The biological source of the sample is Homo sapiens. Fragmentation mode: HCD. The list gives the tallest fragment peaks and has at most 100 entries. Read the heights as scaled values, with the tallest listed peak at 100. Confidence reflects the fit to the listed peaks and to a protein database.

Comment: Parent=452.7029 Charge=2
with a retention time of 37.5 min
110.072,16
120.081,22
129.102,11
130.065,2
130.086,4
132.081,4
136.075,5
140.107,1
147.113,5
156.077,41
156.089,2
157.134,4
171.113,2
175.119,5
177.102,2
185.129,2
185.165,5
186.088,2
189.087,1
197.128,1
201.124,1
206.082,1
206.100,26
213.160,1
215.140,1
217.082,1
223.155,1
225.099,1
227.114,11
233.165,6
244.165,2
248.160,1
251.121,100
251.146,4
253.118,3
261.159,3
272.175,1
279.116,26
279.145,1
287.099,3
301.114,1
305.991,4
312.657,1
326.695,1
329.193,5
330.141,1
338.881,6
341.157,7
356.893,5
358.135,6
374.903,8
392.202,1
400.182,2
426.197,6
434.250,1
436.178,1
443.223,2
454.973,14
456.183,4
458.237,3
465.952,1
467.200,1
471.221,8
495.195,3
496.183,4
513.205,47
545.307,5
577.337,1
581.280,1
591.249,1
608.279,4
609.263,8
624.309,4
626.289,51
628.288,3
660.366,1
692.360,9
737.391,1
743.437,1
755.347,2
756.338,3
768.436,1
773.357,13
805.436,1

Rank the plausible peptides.
MFLGDNAH
Reliability: 99%

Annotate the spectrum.
  156.077 y1+
  227.114 y2+
  341.157 y3+
  456.183 y4+
  513.205 y5+
  626.289 y6+
  773.357 y7+
  279.116 b2+
  392.202 b3+
  495.195 y5-H2O+
  496.183 y5-NH3+
  608.279 y6-H2O+
  609.263 y6-NH3+
  755.347 y7-H2O+
  756.338 y7-NH3+
  251.121 a2+
  171.113 LG internal
  186.088 NA internal
  233.165 FL-CO internal
  261.159 FL internal
  287.099 GDN internal
  301.114 DNA internal
  358.135 GDNA internal
  400.182 LGDN internal
  110.072 H immonium
  120.081 F immonium